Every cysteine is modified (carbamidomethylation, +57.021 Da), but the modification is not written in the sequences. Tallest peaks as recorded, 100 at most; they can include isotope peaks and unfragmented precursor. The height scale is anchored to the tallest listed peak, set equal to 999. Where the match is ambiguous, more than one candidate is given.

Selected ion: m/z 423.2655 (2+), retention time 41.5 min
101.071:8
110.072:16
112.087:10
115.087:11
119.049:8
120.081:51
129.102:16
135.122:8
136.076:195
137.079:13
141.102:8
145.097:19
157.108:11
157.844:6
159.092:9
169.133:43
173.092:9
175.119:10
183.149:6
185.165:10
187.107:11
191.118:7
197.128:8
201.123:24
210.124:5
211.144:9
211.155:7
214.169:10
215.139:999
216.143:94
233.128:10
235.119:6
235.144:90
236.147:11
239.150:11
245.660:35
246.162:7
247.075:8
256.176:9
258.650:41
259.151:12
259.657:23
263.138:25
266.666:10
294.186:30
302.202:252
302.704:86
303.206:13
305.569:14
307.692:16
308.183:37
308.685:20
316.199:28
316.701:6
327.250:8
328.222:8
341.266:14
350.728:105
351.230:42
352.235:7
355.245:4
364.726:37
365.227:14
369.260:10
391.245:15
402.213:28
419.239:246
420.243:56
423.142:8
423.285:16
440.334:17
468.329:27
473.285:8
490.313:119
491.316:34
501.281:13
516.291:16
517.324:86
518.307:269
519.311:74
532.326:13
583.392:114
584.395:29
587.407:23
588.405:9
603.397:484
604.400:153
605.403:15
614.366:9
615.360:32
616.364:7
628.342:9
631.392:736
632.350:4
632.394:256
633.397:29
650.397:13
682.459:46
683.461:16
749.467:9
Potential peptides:
* YVRVLPV, 99%
PTMs: none
Calculated monoisotopic mass: 844.5171 Da
Precursor mass error: -0.7 ppm
Matched intensity: 76%
Backbone bonds with an ion: 6 of 6
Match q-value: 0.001
Organism: Mus musculus
Peaks accounted for: 112.087 is immonium R-NH3; 136.076 is immonium Y; 137.079 is immonium Y iso1; 183.149 is internal LP-CO; 197.128 is y2-H2O; 211.144 is internal LP; 215.139 is y2; 216.143 is y2 iso1; 235.144 is a2; 236.147 is a2 iso1; 256.176 is internal VR; 259.657 is b4^2; 263.138 is b2; 316.199 is b5^2; 316.701 is b5^2 iso1; 328.222 is y3; 355.245 is internal VRV; 364.726 is b6^2; 365.227 is b6^2 iso1; 369.260 is internal RVL; 391.245 is a3; 402.213 is b3-NH3; 419.239 is b3; 420.243 is b3 iso1; 468.329 is internal VRVL; 490.313 is a4; 491.316 is a4 iso1; 501.281 is b4-NH3; 518.307 is b4; 519.311 is b4 iso1; 583.392 is y5; 584.395 is y5 iso1; 603.397 is a5; 604.400 is a5 iso1; 605.403 is a5 iso2; 614.366 is b5-NH3; 631.392 is b5; 632.394 is b5 iso1; 633.397 is b5 iso2; 682.459 is y6; 683.461 is y6 iso1

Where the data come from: The material is from Mus musculus. Sample details: treatment: pulsed SILAC heavy lysine diet. Protease: trypsin. Spectra were acquired by HCD fragmentation.